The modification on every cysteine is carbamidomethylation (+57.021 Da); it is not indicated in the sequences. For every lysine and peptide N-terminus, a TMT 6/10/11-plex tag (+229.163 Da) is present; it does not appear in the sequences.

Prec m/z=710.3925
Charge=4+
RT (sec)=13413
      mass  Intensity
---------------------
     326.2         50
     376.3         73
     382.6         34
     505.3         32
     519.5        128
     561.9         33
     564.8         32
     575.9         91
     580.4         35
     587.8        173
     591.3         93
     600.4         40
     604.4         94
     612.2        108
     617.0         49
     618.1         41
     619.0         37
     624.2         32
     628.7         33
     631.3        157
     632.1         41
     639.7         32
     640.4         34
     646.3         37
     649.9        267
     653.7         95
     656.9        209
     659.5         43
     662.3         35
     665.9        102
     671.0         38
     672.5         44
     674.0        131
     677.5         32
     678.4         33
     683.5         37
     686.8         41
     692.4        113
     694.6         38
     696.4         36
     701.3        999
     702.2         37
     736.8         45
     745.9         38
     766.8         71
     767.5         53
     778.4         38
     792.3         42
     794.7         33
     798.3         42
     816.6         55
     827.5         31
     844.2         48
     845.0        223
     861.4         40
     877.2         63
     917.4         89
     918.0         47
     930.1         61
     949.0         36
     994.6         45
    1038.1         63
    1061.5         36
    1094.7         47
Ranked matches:
1) VNHALSEGLGVIACIGEKLDER: 90%
Modified residues: only the fixed ones
Molecular formula: C117[13C]8H210N32[15N]2O38S
Theoretical neutral mass: 2837.5475 Da
Error: -2.3 ppm
Explained intensity: 40%
Backbone bonds with an ion: 9 of 21
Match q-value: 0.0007
Order not fixed by the main ion series: V1-H3, I12-R22
Ion assignments: 519.5: b8^2 | 575.9: b9^2 | 580.4: b3 | 604.4: b10^2 | 653.7: b11^2 | 692.4: y17^3 | 701.3: b12-H2O^2 | 816.6: y12^2 | 845.0: y13^2 | 930.1: y15^2 | 994.6: y16^2 | 1038.1: y17^2 | 1094.7: y18^2

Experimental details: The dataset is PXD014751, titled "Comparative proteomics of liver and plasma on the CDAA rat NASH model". Organism: Rattus norvegicus. Experimental condition: strain: Han Wistar (RjHan:WI); time: 12 weeks on diet; diet: CDAA and CSAA animals mixed in one TMT plex. The proteins had been digested by trypsin. Fragmentation: CID; instrument: Orbitrap Fusion Lumos. Expect fragment mass errors of up to 0.5 m/z.